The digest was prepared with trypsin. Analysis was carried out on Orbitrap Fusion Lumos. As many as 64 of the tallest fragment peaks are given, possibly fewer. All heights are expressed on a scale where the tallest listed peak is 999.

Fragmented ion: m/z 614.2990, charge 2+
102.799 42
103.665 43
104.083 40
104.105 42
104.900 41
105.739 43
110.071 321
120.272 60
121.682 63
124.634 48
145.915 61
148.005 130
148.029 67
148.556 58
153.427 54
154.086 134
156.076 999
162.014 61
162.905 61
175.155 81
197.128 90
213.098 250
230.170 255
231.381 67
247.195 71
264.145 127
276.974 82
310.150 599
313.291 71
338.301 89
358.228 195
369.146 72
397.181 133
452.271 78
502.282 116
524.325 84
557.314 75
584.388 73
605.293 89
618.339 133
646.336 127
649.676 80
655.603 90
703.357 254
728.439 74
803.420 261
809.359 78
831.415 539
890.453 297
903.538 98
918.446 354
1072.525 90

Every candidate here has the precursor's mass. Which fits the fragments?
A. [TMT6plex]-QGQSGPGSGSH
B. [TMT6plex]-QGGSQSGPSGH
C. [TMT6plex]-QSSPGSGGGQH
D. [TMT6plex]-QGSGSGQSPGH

(D)

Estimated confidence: confident, 99%
Peak labels: H immonium = 110.071 | y1 = 156.076 | y2 = 213.098 | tag ion = 230.170 | y3 = 310.150 | b1 = 358.228 | y4 = 397.181 | b3 = 502.282 | prec-H2O++ = 605.293 | a5 = 618.339 | b5 = 646.336 | b6 = 703.357 | a7 = 803.420 | b7 = 831.415 | a8 = 890.453 | b8 = 918.446 | b10 = 1072.525